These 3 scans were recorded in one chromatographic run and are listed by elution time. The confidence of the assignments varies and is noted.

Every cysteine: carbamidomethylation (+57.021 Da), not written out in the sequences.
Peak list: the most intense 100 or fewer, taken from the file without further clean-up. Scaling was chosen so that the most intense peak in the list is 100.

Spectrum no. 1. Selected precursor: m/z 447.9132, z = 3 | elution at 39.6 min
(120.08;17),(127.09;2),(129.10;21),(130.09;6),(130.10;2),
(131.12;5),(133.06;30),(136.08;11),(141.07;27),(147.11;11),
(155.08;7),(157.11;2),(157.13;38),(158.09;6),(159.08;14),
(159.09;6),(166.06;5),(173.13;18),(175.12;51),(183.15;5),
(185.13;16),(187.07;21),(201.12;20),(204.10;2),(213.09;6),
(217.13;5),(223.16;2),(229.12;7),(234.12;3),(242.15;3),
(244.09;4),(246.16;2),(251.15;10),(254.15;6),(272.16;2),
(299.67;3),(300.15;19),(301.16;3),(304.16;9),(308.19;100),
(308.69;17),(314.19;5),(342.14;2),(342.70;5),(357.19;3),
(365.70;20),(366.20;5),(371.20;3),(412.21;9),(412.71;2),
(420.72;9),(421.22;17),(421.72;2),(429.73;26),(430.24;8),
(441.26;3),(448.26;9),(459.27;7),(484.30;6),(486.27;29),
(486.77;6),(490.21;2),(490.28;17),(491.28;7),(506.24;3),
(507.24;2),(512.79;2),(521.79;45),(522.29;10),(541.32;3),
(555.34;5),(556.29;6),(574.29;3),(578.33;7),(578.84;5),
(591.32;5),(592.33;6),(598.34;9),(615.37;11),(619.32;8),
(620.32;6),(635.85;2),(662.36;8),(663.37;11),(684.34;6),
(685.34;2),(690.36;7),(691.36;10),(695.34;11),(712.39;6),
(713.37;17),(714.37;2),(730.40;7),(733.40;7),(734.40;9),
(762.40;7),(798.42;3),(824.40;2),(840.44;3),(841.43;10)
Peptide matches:
1. ADIAIQN(+0.98)GGGLRR 99%
What each peak is:
157.11,y1-H2O
157.13,int(IA-CO)
158.09,y1-NH3
159.08,a2
175.12,y1
185.13,int(IA)
187.07,b2
201.12,int(DI-CO)
229.12,int(DI)
242.15,int(IQ)
244.09,int(QN(+0.98))
272.16,a3
299.67,y6-NH3++
300.15,b3
301.16,b3 13C
308.19,y6++
308.69,y6++ 13C
314.19,y2-NH3
357.19,y7-NH3++
365.70,y7++
366.20,y7++ 13C
371.20,b4
421.22,y8-NH3++
421.72,y8-NH3++ 13C
429.73,y8++
430.24,y8++ 13C
484.30,y4-NH3
486.27,y9++
486.77,y9++ 13C
521.79,y10++
522.29,y10++ 13C
541.32,y5-NH3
578.33,y11++
578.84,y11++ 13C
598.34,y6-NH3
615.37,y6
635.85,y12++
713.37,y7-NH3
714.37,y7-NH3 13C
730.40,y7
841.43,y8-NH3

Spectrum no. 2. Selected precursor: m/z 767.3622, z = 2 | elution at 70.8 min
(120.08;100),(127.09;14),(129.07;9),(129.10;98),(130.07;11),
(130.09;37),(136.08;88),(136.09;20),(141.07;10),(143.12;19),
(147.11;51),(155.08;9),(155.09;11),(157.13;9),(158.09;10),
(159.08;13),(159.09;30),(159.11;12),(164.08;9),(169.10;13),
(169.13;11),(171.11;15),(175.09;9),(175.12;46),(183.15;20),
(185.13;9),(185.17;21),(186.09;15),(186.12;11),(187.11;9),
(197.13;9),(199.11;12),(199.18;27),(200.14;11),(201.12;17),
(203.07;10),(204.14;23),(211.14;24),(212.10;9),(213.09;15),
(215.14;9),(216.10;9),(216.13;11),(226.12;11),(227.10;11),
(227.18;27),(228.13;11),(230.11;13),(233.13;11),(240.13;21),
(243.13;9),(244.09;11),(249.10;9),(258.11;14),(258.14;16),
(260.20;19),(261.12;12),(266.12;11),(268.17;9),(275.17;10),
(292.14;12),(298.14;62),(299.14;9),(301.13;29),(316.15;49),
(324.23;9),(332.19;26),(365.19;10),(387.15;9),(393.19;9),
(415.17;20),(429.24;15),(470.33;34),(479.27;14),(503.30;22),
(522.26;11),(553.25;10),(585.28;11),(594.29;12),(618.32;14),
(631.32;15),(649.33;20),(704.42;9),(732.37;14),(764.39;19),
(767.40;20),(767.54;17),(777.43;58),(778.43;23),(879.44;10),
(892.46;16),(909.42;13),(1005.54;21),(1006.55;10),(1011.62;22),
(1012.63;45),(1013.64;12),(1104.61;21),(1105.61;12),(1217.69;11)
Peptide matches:
1. (+26.02)-HQNFLNEMAFEK 35%
What each peak is:
120.08,imm(F)
129.10,y1-H2O
130.09,y1-NH3
136.09,a1
147.11,y1
164.08,b1
258.14,y2-H2O
292.14,b2
553.25,b4
909.42,b7

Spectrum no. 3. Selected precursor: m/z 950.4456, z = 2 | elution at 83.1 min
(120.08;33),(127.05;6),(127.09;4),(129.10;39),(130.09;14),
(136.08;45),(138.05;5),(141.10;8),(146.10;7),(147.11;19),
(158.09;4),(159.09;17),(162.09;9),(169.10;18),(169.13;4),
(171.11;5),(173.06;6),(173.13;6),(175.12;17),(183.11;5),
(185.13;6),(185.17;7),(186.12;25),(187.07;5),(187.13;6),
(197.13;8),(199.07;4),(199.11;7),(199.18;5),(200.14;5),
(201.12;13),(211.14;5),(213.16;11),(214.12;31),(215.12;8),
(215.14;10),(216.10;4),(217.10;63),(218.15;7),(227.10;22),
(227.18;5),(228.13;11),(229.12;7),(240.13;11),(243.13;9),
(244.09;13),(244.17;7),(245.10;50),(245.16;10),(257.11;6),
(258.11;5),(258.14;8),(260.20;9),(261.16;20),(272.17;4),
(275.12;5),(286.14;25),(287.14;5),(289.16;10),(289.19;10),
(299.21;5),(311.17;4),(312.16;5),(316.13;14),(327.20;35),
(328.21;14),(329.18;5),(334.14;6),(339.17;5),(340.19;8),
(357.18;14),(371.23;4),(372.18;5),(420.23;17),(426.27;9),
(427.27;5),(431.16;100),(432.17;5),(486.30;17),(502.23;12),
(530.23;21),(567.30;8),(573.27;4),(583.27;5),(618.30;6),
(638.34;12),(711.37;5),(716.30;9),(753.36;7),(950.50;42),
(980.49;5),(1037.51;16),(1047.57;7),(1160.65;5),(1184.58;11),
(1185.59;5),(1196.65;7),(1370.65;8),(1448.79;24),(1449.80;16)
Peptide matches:
1. (+26.02)-SMADVWFGGGLDAFMAAK 90%
What each peak is:
120.08,imm(F)
129.10,y1-H2O
130.09,y1-NH3
147.11,y1
159.09,imm(W)
200.14,y2-H2O
201.12,y2-NH3
217.10,a2
218.15,y2
228.13,int(GGL)
245.10,b2
286.14,int(ADV)
287.14,int(ADV) 13C
289.19,y3
316.13,b3
334.14,int(DAF)
357.18,int(GLDA)
420.23,y4
431.16,b4
432.17,b4 13C
502.23,a5
530.23,b5
567.30,y5
638.34,y6
716.30,b6
753.36,y7
980.49,y10
1037.51,y11
1184.58,y12
1185.59,y12 13C
1370.65,y13

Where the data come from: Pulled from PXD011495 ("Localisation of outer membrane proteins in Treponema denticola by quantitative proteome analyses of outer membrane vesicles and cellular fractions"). The sample analysed here came from Treponema denticola ATCC 35405. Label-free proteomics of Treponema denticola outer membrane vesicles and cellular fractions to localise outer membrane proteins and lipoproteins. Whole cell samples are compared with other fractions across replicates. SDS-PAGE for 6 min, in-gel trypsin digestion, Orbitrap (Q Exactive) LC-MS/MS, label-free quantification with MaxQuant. Sample details: strain: ATCC 35405. Digest: trypsin. Run on Q Exactive, fragmented with HCD.